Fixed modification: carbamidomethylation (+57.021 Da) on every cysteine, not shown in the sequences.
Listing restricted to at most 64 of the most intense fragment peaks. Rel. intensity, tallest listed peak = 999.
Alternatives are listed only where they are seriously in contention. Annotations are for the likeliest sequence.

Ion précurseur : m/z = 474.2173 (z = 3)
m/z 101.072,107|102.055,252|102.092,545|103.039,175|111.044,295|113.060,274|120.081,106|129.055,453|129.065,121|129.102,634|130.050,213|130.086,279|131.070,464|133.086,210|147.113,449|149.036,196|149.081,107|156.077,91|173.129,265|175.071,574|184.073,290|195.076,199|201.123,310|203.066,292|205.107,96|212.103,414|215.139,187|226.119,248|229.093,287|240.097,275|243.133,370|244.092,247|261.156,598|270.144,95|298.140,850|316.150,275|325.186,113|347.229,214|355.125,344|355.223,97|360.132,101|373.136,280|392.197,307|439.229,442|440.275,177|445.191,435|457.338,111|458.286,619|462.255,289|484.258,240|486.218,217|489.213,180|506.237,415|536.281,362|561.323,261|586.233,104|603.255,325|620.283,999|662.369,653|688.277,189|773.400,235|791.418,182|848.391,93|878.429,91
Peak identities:
147.113	y1 +K
261.156	y2 +N
392.197	y3 +M
506.237	y4 +N
620.283	y5 +N
848.391	y7 +DL
203.066	b2 +DS
316.150	b3 +L
445.191	b4 +E
688.277	b6 +QD
129.102	y1-H2O
130.086	y1-NH3
489.213	y4-NH3
603.255	y5-NH3
298.140	b3-H2O
175.071	a2
355.125	int. EQD-H2O
360.132	int. NNM
373.136	int. EQD
486.218	int. LEQD
101.072	imm Q
102.055	imm E
First choice: DSLEQDLNNMNK (high, 99%)
Modifications: none; Elemental formula: C56H93N17O24S; Calculated monoisotopic mass: 1419.6300 Da; Mass error: +0.0 ppm; Protein match: Apolipoprotein A-V (APOA5, Q6Q788); Taxon: Homo sapiens; Order not fixed by the main ion series: D1-S2

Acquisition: The sample under study is from Homo sapiens. The protein sample was treated with trypsin for digestion. Fragmentation used: HCD.